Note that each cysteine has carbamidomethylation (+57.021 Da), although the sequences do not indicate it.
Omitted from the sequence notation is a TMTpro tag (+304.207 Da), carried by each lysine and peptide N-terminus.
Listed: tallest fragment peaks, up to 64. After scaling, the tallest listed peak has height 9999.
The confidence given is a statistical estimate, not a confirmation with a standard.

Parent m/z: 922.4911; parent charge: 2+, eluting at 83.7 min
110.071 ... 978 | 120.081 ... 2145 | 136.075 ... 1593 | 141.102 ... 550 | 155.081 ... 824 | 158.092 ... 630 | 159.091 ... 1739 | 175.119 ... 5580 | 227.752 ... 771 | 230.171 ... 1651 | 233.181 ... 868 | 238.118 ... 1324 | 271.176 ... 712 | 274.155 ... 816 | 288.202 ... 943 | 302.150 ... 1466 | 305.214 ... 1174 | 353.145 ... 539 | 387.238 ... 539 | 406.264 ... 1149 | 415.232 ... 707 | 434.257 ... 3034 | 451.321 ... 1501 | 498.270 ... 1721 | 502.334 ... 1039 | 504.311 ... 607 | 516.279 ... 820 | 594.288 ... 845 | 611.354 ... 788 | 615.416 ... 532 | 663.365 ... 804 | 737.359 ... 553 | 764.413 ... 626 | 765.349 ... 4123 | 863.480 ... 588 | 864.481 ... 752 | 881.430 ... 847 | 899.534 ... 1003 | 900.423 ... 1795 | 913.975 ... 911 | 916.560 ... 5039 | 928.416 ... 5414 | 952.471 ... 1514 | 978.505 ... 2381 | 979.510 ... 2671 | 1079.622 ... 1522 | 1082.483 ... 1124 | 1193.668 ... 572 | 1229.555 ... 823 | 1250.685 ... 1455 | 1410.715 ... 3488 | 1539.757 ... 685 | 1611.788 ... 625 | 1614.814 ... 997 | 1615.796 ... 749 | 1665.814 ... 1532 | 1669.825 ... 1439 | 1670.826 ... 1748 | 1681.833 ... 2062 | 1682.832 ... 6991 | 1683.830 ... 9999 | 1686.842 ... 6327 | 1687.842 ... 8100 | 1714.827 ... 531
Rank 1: ECGNYPGFLTILR, 99%
Modifications: only the fixed ones
Formula: C77[13C]7H131N19[15N]2O23S
Calculated monoisotopic mass: 1842.9623 Da
Bonds covered: 10 of 12
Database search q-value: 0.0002
Source protein: THO complex subunit 2 (THOC2, Q8NI27)
Position in protein: 1063-1075
Identified fragments: F immonium at 120.08 | Y immonium at 136.08 | y1-NH3 at 158.09 | y1 at 175.12 | y2-NH3 at 271.18 | y2 at 288.20 | int(PGF) at 302.15 | whole tag at 305.21 | a1 at 406.26 | int(PGFL) at 415.23 | b1 at 434.26 | y4 at 502.33 | int(PGFLT) at 516.28 | b2 at 594.29 | y5 at 615.42 | a4 at 737.36 | b4 at 765.35 | y8-NH3 at 899.53 | a5 at 900.42 | prec-NH3++ at 913.98 | y8 at 916.56 | b5 at 928.42 | y9 at 1079.62 | b7 at 1082.48 | y10 at 1193.67 | b8 at 1229.56 | y11 at 1250.69 | y12 at 1410.72 | b11-NH3 at 1539.76

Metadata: The origin of the sample is Homo sapiens. Experimental condition: material: cells. The protein sample was treated with trypsin for digestion. Fragmentation method: HCD.